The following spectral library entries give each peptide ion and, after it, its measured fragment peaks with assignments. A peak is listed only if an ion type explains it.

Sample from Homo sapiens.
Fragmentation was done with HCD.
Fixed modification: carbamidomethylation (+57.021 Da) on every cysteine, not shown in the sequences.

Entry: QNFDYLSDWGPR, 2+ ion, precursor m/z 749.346
1. "120.082","45" "immonium F"
2. "136.077","42" "immonium Y"
3. "159.092","17" "immonium W"
4. "175.120","27" "y1"
5. "201.125","7" "int. LS"
6. "225.101","24" "b2-H2O"
7. "226.084","21" "b2-NH3"
8. "243.111","27" "b2"
9. "255.147","8" "y2-NH3"
10. "263.103","14" "int. FD"
11. "272.173","15" "y2"
12. "329.195","29" "y3"
13. "372.169","8" "b3-H2O"
14. "373.153","28" "b3-NH3"
15. "377.148","8" "int. NFD"
16. "390.182","9" "b3"
17. "487.196","20" "b4-H2O"
18. "488.181","54" "b4-NH3"
19. "515.277","100" "y4"
20. "630.304","16" "y5"
21. "650.261","7" "b5-H2O"
22. "651.248","11" "b5-NH3"
23. "717.336","92" "y6"
24. "740.343","53" "parent-H2O++"
25. "740.840","55" "parent-NH3++"
26. "830.420","78" "y7"
27. "993.485","61" "y8"
28. "1108.512","40" "y9"
29. "1255.588","35" "y10"
Est. probability: 0.99